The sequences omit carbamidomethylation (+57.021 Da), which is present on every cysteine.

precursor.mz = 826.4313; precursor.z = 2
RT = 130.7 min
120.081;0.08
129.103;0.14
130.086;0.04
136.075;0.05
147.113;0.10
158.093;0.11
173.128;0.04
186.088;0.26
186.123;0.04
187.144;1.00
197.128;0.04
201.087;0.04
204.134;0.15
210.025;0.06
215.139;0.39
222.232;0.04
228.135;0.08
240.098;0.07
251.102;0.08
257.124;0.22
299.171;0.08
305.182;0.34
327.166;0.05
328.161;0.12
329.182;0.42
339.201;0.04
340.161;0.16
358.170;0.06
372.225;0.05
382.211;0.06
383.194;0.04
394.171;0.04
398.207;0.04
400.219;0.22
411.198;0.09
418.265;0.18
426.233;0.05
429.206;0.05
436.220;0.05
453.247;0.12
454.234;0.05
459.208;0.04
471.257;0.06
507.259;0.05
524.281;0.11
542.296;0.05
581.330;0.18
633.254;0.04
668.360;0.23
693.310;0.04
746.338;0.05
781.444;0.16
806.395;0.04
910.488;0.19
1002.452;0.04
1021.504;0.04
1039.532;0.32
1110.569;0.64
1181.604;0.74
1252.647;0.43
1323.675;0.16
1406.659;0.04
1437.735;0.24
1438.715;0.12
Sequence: TINAAAAEELSYITGK
Probability correct: 99%
Other possibilities: none
Modifications: none | Molecular formula: C72H118N18O26 | Monoisotopic mass: 1650.8465 Da | Precursor mass error: +1.0 ppm | Cleavages seen: 14 of 15 | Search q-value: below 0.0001 | Neutral mass: 1650.848 Da | Order not fixed by the main ion series: T1-I2
Peak assignments:
mz,ion
187.144,a2
1181.604,y11
1110.569,y10
1252.647,y12
329.182,b3
215.139,b2
305.182,y3
1039.532,y9
186.088,internal NA
1437.735,y14
668.360,y6
257.124,internal NAA
400.219,b4
910.488,y8
418.265,y4
581.330,y5
1323.675,y13
781.444,y7
204.134,y2
129.103,y1-H2O
453.247,b5-H2O
328.161,internal NAAA
158.093,internal NA-CO
524.281,b6-H2O
147.113,y1
251.102,internal SY
299.171,internal INA
228.135,internal IN
471.257,b5
382.211,b4-H2O
454.234,b5-NH3
542.296,b6
372.225,a4
136.075,immonium Y
201.087,internal AE
186.123,y2-H2O
130.086,y1-NH3
459.208,internal EELS
383.194,b4-NH3
197.128,b2-H2O

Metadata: Organism of origin: Staphylococcus aureus. Conditions of this sample: material: cytoplasmic proteins; method: label-free nanoLC-MS/MS. Digested with trypsin.